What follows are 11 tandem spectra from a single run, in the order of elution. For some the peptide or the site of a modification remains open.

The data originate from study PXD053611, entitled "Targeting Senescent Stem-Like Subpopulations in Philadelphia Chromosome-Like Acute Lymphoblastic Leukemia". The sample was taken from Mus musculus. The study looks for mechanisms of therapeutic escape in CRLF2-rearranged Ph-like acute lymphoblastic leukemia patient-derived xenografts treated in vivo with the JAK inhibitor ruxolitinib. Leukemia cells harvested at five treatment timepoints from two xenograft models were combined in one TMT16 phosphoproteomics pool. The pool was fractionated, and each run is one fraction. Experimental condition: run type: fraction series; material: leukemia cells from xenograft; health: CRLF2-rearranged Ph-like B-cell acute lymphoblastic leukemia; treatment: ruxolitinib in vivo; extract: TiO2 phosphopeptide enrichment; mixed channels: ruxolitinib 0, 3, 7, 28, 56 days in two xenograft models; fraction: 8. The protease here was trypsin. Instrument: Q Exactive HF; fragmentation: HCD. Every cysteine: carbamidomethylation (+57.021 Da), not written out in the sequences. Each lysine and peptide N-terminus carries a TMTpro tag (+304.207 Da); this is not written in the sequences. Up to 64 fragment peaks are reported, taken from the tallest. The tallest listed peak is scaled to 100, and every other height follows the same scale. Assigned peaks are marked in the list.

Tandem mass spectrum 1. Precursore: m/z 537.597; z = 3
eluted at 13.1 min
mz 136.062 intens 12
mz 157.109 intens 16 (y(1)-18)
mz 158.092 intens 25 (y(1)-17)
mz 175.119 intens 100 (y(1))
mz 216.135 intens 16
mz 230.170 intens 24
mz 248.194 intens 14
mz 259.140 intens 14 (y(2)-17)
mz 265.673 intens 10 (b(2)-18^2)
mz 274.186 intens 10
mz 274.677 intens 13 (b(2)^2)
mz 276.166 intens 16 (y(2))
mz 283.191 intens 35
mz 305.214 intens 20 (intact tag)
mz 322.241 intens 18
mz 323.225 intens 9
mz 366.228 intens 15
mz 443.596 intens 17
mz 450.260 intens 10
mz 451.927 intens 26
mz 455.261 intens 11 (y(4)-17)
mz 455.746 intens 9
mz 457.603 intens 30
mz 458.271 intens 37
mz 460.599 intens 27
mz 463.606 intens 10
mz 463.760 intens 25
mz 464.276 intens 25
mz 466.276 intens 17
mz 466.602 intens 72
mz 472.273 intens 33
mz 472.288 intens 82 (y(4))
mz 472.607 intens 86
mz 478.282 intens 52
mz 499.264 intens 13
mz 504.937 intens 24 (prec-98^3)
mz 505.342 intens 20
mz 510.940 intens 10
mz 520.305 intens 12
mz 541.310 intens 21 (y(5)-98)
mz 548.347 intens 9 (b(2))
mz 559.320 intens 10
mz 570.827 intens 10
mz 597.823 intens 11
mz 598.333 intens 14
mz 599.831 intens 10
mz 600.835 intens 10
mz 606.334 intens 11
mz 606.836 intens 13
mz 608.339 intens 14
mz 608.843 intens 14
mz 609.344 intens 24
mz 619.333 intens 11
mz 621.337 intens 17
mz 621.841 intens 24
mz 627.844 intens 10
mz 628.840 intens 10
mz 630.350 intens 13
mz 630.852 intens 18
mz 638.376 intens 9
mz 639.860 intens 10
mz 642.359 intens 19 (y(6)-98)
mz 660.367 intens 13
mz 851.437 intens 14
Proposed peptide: SRS[Phospho]RTS[Phospho]PVTR 35% or SRS[Phospho]RT[Phospho]SPVTR 25% or S[Phospho]RS[Phospho]RTSPVTR 20% or S[Phospho]RSRTS[Phospho]PVTR 5%
Same sequence; the site is what is uncertain.
Species: Mus musculus

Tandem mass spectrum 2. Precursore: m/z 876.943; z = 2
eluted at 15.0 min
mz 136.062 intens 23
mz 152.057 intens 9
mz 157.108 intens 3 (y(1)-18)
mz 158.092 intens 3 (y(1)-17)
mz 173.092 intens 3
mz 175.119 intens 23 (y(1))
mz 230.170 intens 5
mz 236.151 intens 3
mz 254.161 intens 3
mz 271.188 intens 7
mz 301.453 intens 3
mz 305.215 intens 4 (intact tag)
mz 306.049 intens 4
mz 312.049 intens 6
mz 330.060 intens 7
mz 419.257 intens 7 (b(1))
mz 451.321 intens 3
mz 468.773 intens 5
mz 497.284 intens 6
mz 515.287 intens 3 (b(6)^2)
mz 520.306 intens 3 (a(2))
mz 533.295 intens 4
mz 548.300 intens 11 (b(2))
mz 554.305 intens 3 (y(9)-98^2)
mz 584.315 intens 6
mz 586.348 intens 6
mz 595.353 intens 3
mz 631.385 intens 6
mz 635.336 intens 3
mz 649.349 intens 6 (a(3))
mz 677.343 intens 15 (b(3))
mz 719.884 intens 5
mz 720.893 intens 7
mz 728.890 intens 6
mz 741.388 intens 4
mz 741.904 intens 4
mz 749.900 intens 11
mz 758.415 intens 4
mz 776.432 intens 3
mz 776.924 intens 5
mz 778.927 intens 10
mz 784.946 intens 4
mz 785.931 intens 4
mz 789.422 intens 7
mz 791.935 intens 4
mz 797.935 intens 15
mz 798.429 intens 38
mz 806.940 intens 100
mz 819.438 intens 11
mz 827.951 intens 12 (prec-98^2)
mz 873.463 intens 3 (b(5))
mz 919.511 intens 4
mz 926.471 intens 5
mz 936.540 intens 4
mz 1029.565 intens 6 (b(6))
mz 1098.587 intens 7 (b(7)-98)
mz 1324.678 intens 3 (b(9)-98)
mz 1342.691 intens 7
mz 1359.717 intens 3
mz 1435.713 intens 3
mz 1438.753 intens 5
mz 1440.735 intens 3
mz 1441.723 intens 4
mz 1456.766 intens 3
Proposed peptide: NEEPVRS[Phospho]PERR 99%
Explained intensity: 22%
Species: Mus musculus

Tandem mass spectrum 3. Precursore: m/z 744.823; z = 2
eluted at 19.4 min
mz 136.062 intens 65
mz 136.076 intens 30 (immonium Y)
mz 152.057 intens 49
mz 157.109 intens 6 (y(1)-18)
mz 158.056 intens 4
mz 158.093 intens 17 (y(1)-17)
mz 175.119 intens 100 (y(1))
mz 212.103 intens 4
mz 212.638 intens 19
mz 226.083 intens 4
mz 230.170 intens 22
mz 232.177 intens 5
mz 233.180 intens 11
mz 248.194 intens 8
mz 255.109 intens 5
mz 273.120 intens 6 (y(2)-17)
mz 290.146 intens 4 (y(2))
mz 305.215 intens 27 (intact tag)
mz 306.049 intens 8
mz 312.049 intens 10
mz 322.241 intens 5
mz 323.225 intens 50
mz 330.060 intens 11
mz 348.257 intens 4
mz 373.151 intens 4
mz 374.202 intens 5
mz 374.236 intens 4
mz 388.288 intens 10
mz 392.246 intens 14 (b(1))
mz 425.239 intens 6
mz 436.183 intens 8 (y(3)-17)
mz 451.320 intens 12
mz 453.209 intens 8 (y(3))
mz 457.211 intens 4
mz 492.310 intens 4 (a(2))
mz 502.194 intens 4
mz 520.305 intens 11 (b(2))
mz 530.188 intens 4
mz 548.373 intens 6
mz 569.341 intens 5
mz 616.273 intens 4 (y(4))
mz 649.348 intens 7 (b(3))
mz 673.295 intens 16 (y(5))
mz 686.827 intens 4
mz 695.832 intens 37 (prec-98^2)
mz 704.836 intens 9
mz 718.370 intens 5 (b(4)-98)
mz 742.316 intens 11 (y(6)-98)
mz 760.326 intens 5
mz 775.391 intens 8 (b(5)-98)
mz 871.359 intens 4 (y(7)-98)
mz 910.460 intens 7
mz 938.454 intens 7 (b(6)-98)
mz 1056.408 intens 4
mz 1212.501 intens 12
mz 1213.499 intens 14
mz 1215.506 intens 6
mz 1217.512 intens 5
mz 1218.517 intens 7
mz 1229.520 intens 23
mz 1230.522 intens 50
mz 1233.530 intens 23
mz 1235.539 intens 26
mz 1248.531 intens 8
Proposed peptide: SQES[Phospho]GYYDR 99%
Explained intensity: 38%

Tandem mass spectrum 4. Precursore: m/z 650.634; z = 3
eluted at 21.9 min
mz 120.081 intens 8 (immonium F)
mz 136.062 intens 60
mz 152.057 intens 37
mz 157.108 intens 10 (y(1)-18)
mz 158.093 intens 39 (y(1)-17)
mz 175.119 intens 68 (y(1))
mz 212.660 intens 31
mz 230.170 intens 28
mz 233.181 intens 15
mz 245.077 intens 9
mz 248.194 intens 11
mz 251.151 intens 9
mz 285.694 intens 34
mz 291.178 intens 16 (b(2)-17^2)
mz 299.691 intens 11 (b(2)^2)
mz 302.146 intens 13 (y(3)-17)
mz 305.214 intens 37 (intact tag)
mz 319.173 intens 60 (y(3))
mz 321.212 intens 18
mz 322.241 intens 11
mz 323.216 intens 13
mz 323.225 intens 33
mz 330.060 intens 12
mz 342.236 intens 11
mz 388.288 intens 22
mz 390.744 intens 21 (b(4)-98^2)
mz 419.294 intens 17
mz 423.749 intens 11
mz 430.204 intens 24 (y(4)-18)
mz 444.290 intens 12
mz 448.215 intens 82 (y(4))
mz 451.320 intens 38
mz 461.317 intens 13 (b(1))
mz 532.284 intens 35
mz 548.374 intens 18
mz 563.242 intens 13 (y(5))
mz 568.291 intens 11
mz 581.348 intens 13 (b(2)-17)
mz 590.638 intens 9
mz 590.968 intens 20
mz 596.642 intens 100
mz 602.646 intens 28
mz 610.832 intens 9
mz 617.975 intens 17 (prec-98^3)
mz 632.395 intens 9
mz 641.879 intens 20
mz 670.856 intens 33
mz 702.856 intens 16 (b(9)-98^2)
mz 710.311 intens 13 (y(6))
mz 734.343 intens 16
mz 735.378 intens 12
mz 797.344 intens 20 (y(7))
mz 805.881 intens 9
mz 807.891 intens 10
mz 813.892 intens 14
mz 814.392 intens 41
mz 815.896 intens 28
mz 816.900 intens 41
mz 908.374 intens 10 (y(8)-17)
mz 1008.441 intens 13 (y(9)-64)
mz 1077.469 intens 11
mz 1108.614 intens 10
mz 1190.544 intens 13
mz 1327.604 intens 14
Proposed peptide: RHLS[Phospho]M[Oxidation]QSFDESGR 99%
Explained intensity: 35%
Species: Mus musculus

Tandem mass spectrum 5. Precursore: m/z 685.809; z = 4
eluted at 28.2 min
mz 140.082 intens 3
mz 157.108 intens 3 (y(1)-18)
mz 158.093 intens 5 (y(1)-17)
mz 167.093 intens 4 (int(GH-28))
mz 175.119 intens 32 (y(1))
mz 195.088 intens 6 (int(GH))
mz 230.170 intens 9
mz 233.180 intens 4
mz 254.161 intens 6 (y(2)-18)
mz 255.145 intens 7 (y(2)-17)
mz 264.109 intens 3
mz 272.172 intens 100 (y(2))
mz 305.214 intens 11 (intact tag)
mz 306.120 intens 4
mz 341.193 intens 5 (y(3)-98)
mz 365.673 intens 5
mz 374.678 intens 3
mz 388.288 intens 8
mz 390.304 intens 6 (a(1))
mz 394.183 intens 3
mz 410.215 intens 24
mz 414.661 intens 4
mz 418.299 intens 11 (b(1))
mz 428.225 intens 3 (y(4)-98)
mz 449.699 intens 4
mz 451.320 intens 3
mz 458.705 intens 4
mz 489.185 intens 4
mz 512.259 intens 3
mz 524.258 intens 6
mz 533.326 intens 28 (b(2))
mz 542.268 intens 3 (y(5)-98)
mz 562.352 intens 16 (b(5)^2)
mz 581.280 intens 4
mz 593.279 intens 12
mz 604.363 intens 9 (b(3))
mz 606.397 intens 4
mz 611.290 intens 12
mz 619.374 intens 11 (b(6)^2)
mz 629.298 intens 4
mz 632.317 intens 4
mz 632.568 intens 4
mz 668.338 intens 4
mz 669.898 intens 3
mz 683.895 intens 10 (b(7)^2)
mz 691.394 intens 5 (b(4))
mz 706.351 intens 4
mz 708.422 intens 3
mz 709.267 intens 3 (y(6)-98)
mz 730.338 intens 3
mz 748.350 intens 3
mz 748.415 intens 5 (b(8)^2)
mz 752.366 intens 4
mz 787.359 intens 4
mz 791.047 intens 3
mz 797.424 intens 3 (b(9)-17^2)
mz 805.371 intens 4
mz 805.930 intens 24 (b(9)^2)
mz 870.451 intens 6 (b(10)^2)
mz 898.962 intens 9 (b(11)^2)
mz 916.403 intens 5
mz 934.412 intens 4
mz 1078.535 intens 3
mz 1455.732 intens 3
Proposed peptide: IDASKNEEDEGHS[Phospho]NSS[Phospho]PR 98%
Explained intensity: 64%
Species: Mus musculus

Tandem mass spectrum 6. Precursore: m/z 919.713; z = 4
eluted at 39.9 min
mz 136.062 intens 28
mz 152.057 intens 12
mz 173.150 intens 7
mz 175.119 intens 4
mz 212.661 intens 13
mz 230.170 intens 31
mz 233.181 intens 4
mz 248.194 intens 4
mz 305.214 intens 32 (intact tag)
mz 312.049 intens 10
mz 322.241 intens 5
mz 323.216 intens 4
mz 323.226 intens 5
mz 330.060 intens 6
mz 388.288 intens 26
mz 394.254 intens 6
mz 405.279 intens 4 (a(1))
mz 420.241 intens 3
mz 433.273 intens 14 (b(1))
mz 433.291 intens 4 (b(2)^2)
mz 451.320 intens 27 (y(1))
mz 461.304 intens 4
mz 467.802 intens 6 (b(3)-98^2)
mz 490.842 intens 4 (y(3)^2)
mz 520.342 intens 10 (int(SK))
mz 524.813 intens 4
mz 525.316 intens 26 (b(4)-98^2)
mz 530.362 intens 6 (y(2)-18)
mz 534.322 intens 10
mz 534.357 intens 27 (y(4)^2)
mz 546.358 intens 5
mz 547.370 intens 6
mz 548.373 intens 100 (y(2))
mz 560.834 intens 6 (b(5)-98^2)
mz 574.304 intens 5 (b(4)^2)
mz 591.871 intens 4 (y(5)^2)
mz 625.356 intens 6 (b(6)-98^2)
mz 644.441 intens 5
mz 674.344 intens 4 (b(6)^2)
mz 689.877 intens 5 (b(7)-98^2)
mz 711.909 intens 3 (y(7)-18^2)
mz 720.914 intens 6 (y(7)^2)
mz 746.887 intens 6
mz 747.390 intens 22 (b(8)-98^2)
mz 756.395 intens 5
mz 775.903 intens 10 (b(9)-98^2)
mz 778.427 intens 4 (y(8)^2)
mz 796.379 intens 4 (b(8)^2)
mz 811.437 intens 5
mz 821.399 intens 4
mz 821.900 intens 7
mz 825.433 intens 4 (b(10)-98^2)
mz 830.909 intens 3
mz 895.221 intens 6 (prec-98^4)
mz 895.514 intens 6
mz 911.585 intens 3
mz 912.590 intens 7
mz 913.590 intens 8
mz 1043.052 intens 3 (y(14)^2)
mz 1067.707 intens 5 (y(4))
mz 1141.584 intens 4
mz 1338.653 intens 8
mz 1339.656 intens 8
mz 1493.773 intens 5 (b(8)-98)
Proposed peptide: QKS[Phospho]DAEEDGVTGSQDEEDSKPK 99%
Explained intensity: 57%
Species: Mus musculus

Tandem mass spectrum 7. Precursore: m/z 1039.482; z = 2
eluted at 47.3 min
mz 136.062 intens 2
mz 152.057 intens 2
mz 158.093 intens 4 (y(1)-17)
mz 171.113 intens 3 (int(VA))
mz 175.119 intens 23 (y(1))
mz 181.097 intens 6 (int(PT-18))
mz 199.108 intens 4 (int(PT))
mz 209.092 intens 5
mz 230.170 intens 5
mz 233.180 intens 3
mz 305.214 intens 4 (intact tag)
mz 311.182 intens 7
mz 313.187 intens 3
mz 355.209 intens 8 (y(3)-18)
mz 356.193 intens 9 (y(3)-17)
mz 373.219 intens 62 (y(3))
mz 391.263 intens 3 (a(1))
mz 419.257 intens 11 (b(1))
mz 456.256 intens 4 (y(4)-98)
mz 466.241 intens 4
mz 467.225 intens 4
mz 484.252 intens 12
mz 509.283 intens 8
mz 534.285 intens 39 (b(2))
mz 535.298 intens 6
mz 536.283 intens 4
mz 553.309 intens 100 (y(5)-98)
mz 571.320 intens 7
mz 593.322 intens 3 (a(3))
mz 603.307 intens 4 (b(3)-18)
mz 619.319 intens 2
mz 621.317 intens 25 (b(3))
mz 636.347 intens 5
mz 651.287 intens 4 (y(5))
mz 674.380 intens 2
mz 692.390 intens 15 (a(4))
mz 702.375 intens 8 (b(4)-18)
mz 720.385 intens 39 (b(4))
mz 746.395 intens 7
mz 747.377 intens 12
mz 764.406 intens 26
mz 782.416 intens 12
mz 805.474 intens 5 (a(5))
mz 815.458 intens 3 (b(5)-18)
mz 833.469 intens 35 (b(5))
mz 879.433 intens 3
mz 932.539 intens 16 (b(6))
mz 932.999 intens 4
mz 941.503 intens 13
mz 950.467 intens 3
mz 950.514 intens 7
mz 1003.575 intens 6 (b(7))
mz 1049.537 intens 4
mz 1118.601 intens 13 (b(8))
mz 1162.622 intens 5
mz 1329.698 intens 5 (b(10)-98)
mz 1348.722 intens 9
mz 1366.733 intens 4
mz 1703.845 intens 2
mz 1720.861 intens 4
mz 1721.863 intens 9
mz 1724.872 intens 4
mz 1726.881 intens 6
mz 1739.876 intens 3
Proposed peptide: NDSVIVADQT[Phospho]PT[Phospho]PTR 99%
Explained intensity: 68%

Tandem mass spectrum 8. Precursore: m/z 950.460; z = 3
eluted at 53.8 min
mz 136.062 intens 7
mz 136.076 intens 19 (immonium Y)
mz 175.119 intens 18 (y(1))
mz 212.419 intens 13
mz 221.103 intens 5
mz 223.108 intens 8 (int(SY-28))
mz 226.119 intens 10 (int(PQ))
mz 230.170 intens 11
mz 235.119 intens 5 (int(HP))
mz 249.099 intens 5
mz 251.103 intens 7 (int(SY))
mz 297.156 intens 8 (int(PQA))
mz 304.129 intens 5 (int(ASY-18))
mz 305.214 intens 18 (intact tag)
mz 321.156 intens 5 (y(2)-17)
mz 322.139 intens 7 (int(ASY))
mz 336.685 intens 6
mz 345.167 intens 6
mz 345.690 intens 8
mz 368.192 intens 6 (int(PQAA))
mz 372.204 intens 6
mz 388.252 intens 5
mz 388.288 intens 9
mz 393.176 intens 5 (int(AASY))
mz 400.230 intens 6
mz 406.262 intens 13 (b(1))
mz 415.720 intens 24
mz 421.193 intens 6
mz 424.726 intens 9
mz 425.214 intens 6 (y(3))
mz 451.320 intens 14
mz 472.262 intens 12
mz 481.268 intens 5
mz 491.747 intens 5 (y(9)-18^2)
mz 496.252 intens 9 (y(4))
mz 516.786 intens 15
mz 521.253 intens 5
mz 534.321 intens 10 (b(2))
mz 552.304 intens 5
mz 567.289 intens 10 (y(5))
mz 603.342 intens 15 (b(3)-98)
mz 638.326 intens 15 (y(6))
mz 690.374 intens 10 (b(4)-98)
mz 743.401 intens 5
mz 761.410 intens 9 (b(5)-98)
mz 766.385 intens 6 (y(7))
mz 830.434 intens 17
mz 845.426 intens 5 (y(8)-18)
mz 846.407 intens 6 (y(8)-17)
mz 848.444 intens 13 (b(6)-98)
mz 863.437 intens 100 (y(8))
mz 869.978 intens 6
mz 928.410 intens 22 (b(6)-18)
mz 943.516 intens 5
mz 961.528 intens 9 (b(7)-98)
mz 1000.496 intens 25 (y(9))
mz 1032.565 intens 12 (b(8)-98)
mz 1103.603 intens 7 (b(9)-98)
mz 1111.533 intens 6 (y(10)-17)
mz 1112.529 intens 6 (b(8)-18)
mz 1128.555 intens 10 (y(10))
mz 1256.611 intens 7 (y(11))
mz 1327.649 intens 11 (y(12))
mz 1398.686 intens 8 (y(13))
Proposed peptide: TQS[Phospho]SASLAASYAAQQHPQAAASYR 75% or TQSS[Phospho]ASLAASYAAQQHPQAAASYR 25%
Same sequence; the site is what is uncertain.
Species: Mus musculus

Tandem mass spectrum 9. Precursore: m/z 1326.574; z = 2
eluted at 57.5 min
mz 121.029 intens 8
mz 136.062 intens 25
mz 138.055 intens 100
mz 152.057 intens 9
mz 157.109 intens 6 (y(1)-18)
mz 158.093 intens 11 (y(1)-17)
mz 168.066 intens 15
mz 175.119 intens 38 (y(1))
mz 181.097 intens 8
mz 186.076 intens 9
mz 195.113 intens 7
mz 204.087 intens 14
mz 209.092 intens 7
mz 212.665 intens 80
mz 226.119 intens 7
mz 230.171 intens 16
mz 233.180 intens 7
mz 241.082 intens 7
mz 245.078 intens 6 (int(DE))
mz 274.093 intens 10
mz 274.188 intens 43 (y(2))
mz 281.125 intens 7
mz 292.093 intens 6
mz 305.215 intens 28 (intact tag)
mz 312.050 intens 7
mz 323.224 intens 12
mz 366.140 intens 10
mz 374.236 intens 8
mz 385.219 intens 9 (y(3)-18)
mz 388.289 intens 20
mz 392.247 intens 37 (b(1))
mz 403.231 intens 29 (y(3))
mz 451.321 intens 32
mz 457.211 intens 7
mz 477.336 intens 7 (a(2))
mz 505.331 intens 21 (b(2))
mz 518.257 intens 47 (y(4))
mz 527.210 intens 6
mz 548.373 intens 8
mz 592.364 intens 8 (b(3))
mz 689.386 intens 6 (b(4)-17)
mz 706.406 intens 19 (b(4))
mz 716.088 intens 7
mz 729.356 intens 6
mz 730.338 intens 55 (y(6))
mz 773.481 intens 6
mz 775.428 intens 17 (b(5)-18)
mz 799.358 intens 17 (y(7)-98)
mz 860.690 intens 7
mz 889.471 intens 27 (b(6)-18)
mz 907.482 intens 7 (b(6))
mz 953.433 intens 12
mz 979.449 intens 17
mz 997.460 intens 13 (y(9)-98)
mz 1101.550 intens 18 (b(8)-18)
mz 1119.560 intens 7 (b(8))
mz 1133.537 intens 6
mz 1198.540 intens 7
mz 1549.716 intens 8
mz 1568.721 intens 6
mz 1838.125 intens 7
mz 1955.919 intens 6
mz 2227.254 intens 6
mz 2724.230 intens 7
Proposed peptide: SLSNSNPDIS[Phospho]GTPTS[Phospho]PDDEVR 50% or SLSNSNPDISGT[Phospho]PTS[Phospho]PDDEVR 45%
Same sequence; the site is what is uncertain.
Species: Mus musculus

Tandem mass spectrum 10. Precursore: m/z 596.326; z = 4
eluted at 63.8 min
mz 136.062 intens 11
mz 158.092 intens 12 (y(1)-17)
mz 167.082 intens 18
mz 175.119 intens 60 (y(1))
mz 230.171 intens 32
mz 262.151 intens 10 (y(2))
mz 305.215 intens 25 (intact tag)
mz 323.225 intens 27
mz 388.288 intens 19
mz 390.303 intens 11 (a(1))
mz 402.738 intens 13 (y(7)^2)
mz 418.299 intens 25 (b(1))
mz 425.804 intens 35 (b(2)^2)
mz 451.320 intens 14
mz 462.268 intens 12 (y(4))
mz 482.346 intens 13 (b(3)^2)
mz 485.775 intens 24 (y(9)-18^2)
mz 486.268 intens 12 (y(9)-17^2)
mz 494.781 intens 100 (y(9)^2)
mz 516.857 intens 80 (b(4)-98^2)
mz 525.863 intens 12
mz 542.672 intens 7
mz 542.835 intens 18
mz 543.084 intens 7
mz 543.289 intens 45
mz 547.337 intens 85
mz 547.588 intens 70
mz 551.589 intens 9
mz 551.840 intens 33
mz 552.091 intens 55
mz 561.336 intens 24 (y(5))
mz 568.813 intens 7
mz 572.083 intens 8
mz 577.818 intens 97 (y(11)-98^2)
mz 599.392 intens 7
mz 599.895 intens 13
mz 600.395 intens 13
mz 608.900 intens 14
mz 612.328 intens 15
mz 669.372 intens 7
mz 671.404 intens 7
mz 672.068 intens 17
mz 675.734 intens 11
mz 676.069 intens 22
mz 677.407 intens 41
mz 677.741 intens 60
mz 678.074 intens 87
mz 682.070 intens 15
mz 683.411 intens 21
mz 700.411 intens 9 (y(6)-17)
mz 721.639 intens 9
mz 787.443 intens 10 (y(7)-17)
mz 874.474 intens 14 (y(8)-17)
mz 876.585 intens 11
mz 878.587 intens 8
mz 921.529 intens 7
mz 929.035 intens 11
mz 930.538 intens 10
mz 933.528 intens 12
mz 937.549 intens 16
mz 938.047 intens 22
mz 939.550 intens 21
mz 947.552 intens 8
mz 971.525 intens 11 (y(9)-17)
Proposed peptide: LKLS[Phospho]PS[Phospho]PSSRVTVSR 98%
Explained intensity: 38%
Species: Mus musculus

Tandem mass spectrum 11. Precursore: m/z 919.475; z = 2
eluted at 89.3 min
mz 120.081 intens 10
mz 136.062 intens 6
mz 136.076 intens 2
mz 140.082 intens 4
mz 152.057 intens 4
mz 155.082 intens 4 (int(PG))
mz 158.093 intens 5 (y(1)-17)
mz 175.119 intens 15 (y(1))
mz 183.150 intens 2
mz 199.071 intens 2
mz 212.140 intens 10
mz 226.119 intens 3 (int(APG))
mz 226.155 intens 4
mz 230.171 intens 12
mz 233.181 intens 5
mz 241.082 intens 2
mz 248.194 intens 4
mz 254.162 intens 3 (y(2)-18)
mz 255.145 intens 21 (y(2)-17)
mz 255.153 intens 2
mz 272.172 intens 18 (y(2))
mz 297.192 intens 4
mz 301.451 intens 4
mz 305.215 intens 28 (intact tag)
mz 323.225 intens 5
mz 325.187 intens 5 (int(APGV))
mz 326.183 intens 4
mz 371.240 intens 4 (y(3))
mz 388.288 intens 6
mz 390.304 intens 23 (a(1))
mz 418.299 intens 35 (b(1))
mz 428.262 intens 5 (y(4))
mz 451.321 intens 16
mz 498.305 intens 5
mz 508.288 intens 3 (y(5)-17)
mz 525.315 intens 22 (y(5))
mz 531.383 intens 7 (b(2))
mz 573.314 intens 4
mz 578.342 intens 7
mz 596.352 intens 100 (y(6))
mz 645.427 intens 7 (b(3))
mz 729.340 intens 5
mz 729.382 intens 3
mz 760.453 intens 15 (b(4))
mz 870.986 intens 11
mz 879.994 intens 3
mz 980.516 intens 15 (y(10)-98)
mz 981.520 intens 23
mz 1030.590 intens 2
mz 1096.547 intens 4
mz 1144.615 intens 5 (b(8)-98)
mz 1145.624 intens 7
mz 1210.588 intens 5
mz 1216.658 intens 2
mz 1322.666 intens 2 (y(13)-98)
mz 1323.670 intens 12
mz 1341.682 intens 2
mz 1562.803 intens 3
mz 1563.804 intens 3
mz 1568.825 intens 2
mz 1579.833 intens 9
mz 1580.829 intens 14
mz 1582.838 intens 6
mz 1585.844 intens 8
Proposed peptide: ILNDLS[Phospho]SDAPGVPR 65% or ILNDLSS[Phospho]DAPGVPR 35%
Same sequence; the site is what is uncertain.